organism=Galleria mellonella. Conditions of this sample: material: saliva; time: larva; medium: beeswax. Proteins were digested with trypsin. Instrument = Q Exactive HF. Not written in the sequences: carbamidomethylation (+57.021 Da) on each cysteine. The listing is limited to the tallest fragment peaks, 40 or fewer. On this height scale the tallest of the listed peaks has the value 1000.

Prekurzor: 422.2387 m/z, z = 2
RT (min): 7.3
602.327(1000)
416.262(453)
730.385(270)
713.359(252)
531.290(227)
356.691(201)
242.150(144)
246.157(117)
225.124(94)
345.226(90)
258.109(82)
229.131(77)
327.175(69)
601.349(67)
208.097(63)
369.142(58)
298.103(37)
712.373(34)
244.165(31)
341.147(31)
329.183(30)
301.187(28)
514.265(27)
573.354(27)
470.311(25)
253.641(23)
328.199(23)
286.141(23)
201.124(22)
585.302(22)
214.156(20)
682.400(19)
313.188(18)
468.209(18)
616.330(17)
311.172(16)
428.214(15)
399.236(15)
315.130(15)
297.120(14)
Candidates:
- IQAN(deam)AVAR [very high, 99%]
Mods: deamidation on N4
Elemental formula: C35H62N12O12
Theoretical neutral mass: 842.4610 Da
Intensity explained: 78%
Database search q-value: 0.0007
From protein: Juvenile hormone-binding protein-like (LOC113509632, A0A6J1W7P3)
Precursor neutral mass: 842.463 Da
Order not shown by the fragments: A7-R8
Peak assignments:
602.327 y_6
416.262 y_4
730.385 y_7
713.359 y_7-NH3
531.290 y_5
242.150 b_2
246.157 y_2
225.124 b_2-NH3
345.226 y_3
258.109 AN(deam)A internal
229.131 y_2-NH3
514.265 y_5-NH3
328.199 y_3-NH3
286.141 N(deam)AV internal
585.302 y_6-NH3
214.156 a_2
313.188 b_3
428.214 b_4
399.236 y_4-NH3
315.130 QAN(deam) internal